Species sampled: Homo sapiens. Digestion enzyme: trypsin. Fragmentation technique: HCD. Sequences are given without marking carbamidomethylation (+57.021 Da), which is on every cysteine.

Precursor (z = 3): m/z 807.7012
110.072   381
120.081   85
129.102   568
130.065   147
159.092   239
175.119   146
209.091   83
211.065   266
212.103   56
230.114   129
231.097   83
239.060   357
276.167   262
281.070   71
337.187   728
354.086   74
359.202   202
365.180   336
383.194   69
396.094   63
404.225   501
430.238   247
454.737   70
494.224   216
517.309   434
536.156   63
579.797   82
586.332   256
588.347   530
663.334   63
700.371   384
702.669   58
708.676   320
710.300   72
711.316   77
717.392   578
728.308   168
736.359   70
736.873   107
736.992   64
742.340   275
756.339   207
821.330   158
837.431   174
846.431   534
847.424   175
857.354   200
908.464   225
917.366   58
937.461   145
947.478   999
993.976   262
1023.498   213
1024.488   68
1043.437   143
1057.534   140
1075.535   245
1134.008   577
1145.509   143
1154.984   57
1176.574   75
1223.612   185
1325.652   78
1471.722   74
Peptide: EPGVEDTEWSNTQTEEAIQTR via the M+1 peak
Probability correct: 90%
Alternative assignments: none in contention
Molecular formula: C100H154N28O42; Bond coverage: 14 of 20; Protein: Serine/threonine-protein kinase VRK1 (VRK1, Q99986); Taxon: Homo sapiens
Fragment ions:
159.092: immonium W
175.119: y1
209.091: b2-H2O
212.103: int. TQ-H2O
230.114: int. TQ
231.097: int. TE
276.167: y2
359.202: y6(2+)
365.180: b4-H2O
383.194: b4
404.225: y3
494.224: b5-H2O
517.309: y4
579.797: y10-H2O(2+)
588.347: y5
700.371: y6-NH3
710.300: b7-H2O
717.392: y6
728.308: b7
846.431: y7
857.354: b8
947.478: y8
1043.437: b9
1057.534: y9-H2O
1075.535: y9
1176.574: y10